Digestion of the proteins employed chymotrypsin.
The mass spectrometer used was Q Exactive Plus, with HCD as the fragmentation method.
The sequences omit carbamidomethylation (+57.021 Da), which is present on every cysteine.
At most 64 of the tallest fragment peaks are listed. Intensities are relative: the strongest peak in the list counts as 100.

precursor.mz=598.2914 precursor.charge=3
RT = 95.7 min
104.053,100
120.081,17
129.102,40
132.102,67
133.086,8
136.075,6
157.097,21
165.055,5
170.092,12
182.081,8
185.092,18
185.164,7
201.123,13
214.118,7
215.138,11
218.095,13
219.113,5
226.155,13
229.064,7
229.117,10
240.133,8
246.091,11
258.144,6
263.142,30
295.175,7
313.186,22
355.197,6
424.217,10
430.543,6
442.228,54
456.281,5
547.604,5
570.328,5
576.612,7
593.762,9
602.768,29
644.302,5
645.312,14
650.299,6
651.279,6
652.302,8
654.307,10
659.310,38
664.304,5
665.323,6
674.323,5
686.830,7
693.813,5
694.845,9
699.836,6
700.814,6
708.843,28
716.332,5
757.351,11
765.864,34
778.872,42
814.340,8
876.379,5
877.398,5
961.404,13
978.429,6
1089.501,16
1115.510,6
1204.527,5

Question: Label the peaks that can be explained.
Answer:
  132.102 y1
  263.142 y2
  185.092 b2
  313.186 b3
  157.097 b3^2
  442.228 b4
  654.307 b6
  814.340 b7
  961.404 b8
  1089.501 b9
  1204.527 b10
  602.768 b10^2
  659.310 b11^2
  708.843 b12^2
  765.864 b13^2
  295.175 b3-H2O
  424.217 b4-H2O
  593.762 b10-H2O^2
  650.299 b11-H2O^2
  699.836 b12-H2O^2
  757.351 b13-NH3^2
  201.123 internal DI-CO
  214.118 internal VN
  218.095 internal NM-CO
  226.155 internal PK
  229.117 internal DI
  240.133 internal KE-H2O
  246.091 internal NM
  258.144 internal KE
  355.197 internal PKE
  456.281 internal KDIV
  104.053 imm M
  120.081 imm F

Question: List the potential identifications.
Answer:
1) SPKEPDCFKDIVNML (very strong, 99%)

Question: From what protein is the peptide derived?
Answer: Glycogen phosphorylase, brain form (PYGB, P11216), residues 752 to 766.

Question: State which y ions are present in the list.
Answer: y1 and y2.

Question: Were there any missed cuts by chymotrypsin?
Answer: 1, after F8.

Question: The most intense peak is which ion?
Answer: Peak at m/z 104.053, assigned imm M: the immonium ion of methionine.